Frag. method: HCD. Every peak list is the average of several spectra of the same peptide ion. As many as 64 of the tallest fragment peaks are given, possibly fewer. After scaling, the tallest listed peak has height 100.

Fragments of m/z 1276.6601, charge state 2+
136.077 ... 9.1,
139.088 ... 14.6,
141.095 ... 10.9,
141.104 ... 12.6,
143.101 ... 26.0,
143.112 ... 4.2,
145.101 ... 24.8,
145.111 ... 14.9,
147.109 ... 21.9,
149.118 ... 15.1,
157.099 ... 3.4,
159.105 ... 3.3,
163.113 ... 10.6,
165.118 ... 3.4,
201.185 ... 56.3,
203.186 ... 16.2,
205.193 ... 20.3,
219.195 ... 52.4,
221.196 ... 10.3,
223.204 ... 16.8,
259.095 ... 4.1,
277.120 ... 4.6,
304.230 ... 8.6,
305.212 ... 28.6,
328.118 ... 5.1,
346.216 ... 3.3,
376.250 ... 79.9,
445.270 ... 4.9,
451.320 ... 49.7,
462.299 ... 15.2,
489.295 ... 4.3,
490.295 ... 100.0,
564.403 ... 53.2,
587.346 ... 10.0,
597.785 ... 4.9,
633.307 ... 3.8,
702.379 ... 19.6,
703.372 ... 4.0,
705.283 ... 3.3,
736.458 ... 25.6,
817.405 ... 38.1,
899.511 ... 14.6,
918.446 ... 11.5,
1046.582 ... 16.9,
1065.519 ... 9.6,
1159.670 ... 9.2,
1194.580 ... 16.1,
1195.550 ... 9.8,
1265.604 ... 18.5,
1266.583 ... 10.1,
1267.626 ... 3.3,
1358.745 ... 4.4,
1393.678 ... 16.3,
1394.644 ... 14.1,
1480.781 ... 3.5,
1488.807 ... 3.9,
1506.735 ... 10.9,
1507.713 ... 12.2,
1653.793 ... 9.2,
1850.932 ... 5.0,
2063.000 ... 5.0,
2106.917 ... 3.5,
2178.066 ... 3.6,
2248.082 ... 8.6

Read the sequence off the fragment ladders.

The precursor appears at m/z 1276.6601 with charge 2+; its neutral mass is 2551.306 Da.

Stepping through the y ions from the C-terminus, beginning from water plus a proton (19.018):
y1 451.320: +432.302 = K(+304.21)
y2 564.403: +113.083 = L/I
y4 736.458: +172.055 = a gap (could be D + G, in either order)
y5 899.511: +163.053 = Y
y6 1046.582: +147.071 = F
y7 1159.670: +113.088 = L/I
y(n) 1850.932: +691.262 = a gap, not read here
y(n) 2063.000: +212.068 = a gap (could be D + P, in either order)
Interval from the last y ion to the full peptide (MH+): 489.31 = a gap, not read here

The b ions, taken from the N-terminus, build up from a proton (1.007):
b1 376.250: +375.243 = A with the terminal +304.21
b2 490.295: +114.045 = N
b3 587.346: +97.051 = P
b4 702.379: +115.033 = D
b5 817.405: +115.026 = D
b6 918.446: +101.041 = T
b7 1065.519: +147.073 = F
b8 1194.580: +129.061 = E
b9 1265.604: +71.024 = A
b10 1393.678: +128.074 = Q

Combined: (itraq8)-ANPDDTFEAQLFY[gap 172.055]LK(itraq8). These steps give only the mass of each gap. L stands for leucine or isoleucine, which have the same mass.

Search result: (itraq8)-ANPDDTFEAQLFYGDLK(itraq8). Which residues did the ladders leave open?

172.055 = GD (calculated 172.048)
Total: 2551.306 Da calculated, 2551.306 Da from the precursor.

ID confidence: 99%
Fragment ions:
451.320	y1
564.403	y2
736.458	y4
899.511	y5
1046.582	y6
1159.670	y7
1358.745	y9
1850.932	y13
2063.000	y15
376.250	b1
490.295	b2
587.346	b3
702.379	b4
817.405	b5
918.446	b6
1065.519	b7
1194.580	b8
1265.604	b9
1393.678	b10
1506.735	b11
1653.793	b12
462.299	a2
1267.626	precursor-H2O++
277.120	internal FE
328.118	internal PDD
705.283	internal PDDTFE
136.077	imm(Y)
305.212	cleaved tag
703.372	b4 isotope